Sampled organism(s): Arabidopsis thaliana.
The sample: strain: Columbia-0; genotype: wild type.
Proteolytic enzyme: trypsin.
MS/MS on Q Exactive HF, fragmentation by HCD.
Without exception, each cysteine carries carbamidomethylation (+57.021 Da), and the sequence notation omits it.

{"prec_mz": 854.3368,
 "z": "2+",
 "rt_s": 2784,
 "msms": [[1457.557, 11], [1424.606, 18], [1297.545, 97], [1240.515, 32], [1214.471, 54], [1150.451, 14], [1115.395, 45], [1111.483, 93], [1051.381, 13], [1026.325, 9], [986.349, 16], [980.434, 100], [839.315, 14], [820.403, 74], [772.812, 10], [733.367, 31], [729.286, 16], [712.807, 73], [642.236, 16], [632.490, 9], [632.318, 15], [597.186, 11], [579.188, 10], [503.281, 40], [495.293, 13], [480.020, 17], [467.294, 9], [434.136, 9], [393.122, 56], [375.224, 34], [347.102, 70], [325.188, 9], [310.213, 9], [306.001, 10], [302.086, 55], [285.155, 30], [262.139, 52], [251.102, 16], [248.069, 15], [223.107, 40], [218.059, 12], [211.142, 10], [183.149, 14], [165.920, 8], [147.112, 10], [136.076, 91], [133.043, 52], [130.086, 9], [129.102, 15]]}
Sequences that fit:
1. YSCGEMCSTEQLDK (confidence 99%)
Modifications: only the fixed ones
Chemical formula: C67H106N18O28S3
Monoisotopic mass: 1706.6586 Da
Precursor error: +0.3 ppm
Explained intensity: 68%
Backbone bonds with an ion: 13 of 13
Interpreted peaks: 147.112 (y1) | 262.139 (y2) | 375.224 (y3) | 503.281 (y4) | 632.318 (y5) | 733.367 (y6) | 820.403 (y7) | 980.434 (y8) | 1111.483 (y9) | 1240.515 (y10) | 1297.545 (y11) | 1457.557 (y12) | 729.286 (y12 2+) | 772.812 (y13 2+) | 251.102 (b2) | 129.102 (y1-H2O) | 130.086 (y1-NH3) | 393.122 (b3-H2O) | 579.188 (b5-H2O) | 223.107 (a2) | 218.059 (CG internal) | 248.069 (SC internal) | 347.102 (CGE internal) | 434.136 (SCGE internal) | 133.043 (imm. C(cam)) | 136.076 (imm. Y)
Probable co-eluting peptide: VANPIVEM[+15.9949]DGDEM[+15.9949]TR (2+, m/z 854.88): 285.155 (b3) | 495.293 (b5) | 839.315 (y7) | 986.349 (y8) | 1115.395 (y9) | 1214.471 (y10) | 1424.606 (y12)